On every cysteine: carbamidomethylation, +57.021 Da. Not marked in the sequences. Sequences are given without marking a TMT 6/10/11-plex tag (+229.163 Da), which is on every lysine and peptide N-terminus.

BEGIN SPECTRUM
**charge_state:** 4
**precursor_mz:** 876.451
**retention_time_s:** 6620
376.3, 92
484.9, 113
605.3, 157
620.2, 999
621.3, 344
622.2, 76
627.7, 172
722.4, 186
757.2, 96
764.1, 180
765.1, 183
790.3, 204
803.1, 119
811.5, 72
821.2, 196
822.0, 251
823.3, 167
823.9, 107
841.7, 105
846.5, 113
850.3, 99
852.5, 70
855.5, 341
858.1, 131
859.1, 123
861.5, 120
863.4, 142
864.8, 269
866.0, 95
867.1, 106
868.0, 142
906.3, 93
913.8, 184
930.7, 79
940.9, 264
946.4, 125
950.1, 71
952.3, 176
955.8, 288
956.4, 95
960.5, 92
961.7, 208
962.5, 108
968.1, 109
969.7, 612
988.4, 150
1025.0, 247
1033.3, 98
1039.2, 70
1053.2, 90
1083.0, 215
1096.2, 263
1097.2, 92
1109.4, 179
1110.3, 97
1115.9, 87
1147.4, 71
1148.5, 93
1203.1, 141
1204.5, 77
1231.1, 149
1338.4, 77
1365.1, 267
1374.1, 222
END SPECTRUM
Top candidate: GTFNDGFQIEVQGHTDELWGLATHPFK
Match confidence: 0.99
Intensity explained: 51%
Cleavages seen: 18 of 26
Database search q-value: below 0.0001
Organism: Mus musculus
Neutral mass: 3501.775 Da
Order not shown by the fragments: G1-T2, F3-N4, F7-Q8, V11-Q12, H14-T15, W19-G20, L21-A22, P25-F26
Interpreted peaks: 376.3 -> y1 +K | 620.2 -> y3 +PF | 757.2 -> y4 +H | 858.1 -> y5 +T | 822.0 -> y12(2+) | 940.9 -> y14(2+) +HT | 627.7 -> y14(3+) | 969.7 -> y15(2+) +G | 1083.0 -> y17(2+) +VQ | 722.4 -> y17(3+) | 1147.4 -> y18(2+) +E | 1204.5 -> y19(2+) +I | 913.8 -> y22(3+) +GFQ | 952.3 -> y23(3+) +D | 1039.2 -> y25(3+) +FN | 764.1 -> b5 | 821.2 -> b6 +G | 1096.2 -> b8 +FQ | 1338.4 -> b10 +IE | 811.5 -> b13(2+) +VQG | 930.7 -> b15(2+) +HT | 988.4 -> b16(2+) +D | 1053.2 -> b17(2+) +E | 1109.4 -> b18(2+) +L | 1231.1 -> b20(2+) +WG | 950.1 -> b7-18 | 621.3 -> y3 13C | 1097.2 -> b8 13C

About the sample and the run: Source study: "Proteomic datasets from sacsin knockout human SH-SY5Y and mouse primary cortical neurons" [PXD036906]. Sample: Mus musculus. For digestion, trypsin was used. Acquired with CID fragmentation. Fragment tolerance: 0.5 m/z.